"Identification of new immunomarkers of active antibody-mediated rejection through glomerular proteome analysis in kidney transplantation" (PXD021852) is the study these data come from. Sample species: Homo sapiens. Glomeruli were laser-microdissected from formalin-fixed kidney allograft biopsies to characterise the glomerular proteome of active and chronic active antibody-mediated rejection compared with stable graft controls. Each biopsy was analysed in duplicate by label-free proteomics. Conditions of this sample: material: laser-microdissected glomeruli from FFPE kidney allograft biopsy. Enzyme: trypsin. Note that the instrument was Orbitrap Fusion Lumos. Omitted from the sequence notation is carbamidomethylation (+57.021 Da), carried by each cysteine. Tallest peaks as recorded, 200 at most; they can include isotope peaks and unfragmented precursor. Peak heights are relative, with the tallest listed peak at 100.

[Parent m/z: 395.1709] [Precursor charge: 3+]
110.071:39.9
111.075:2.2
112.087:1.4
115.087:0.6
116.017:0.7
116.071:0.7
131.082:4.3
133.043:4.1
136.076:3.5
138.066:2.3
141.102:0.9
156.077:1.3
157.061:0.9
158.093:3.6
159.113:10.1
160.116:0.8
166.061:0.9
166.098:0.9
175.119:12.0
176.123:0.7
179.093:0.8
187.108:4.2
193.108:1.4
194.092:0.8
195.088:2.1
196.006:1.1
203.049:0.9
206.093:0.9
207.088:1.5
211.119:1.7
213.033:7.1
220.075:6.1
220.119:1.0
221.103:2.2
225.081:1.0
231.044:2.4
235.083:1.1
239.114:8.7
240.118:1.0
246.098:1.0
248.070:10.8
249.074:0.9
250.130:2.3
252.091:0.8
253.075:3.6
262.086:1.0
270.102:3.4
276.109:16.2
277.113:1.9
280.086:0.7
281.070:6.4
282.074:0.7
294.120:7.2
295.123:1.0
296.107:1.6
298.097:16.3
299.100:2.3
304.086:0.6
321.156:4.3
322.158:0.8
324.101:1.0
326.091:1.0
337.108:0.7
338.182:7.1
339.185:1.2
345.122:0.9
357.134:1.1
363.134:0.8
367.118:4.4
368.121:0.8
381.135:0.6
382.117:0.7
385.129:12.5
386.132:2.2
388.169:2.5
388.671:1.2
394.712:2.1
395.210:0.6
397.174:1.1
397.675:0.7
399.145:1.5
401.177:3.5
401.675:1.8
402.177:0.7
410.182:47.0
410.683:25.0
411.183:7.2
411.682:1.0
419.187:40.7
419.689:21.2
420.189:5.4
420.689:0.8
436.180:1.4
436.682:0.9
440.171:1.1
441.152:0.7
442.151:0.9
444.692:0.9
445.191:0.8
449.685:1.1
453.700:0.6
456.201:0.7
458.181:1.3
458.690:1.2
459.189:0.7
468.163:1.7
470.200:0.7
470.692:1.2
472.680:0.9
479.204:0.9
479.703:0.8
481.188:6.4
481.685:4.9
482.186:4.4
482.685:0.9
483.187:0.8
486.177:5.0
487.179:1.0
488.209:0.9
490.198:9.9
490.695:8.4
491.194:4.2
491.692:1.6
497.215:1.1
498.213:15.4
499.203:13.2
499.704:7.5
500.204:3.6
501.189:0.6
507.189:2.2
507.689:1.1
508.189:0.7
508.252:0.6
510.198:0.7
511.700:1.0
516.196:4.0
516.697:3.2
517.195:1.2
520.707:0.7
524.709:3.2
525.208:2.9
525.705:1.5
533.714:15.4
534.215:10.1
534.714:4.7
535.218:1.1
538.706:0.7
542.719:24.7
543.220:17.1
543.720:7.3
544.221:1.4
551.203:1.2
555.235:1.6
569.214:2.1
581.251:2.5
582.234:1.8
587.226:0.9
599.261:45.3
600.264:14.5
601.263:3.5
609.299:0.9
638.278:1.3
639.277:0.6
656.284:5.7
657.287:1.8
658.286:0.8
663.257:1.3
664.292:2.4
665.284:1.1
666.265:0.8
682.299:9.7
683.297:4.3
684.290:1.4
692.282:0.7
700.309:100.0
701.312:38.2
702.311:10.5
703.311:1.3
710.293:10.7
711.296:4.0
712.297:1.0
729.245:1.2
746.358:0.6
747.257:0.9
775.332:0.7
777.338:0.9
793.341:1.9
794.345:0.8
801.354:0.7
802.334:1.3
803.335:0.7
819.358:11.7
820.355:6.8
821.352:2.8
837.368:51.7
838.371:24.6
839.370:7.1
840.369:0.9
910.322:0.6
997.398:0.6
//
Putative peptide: VSCHTTCYR
Match probability: 99%
Chemical formula: C47H74N16O16S2
Theoretical neutral mass: 1182.4910 Da
Precursor error: -0.1 ppm
Cleavages seen: 8 of 8
Neutral mass: 1182.491 Da
What each peak is:
- y1+, 175.119
- y2+, 338.182
- y3+, 498.213
- y4+, 599.261
- y5+, 700.309
- y6+, 837.368
- y6++, 419.187
- y7+, 997.398
- y7++, 499.203
- y8++, 542.719
- b2+, 187.108
- y1-NH3+, 158.093
- y2-NH3+, 321.156
- y3-NH3+, 481.188
- y4-H2O+, 581.251
- y4-NH3+, 582.234
- y5-H2O+, 682.299
- y6-H2O+, 819.358
- y6-H2O++, 410.182
- y7-H2O++, 490.198
- y8-H2O++, 533.714
- a2+, 159.113
- HT-CO internal, 211.119
- SC-CO internal, 220.075
- HT-H2O internal, 221.103
- HT internal, 239.114
- SC internal, 248.070
- TC internal, 262.086
- CH-CO internal, 270.102
- CY-CO internal, 296.107
- CH internal, 298.097
- CY internal, 324.101
- TTC-H2O internal, 345.122
- TTC internal, 363.134
- SCH-H2O internal, 367.118
- CHT-H2O internal, 381.135
- SCH internal, 385.129
- CHT internal, 399.145
- SCHT internal, 486.177
- imm. H, 110.071
- imm. R-NH3, 112.087
- imm. C(cam), 133.043
- imm. Y, 136.076
- imm. H iso1, 111.075
- a2+ iso1, 160.116
- y1+ iso1, 176.123
- HT internal iso1, 240.118
- SC internal iso1, 249.074
- CH internal iso1, 299.100
- y2-NH3+ iso1, 322.158
- y2+ iso1, 339.185
- SCH-H2O internal iso1, 368.121
- SCH internal iso1, 386.132
- y6-H2O++ iso1, 410.683
- y6-H2O++ iso2, 411.183
- y6-H2O++ iso3, 411.682
- y6++ iso1, 419.689
- y6++ iso2, 420.189
- y6++ iso3, 420.689
- SCHT internal iso1, 487.179
- y7-H2O++ iso1, 490.695
- y7-H2O++ iso2, 491.194
- y7-H2O++ iso3, 491.692
- y7++ iso1, 499.704
- y7++ iso2, 500.204
- y8-H2O++ iso1, 534.215
- y8-H2O++ iso2, 534.714
- y8-H2O++ iso3, 535.218
- y8++ iso1, 543.220
- y8++ iso2, 543.720
- y8++ iso3, 544.221
- y4+ iso1, 600.264
- y4+ iso2, 601.263
- y5-H2O+ iso1, 683.297
- y5+ iso1, 701.312
- y5+ iso2, 702.311
- y5+ iso3, 703.311
- y6-H2O+ iso1, 820.355
- y6-H2O+ iso2, 821.352
- y6+ iso1, 838.371
- y6+ iso2, 839.370
- y6+ iso3, 840.369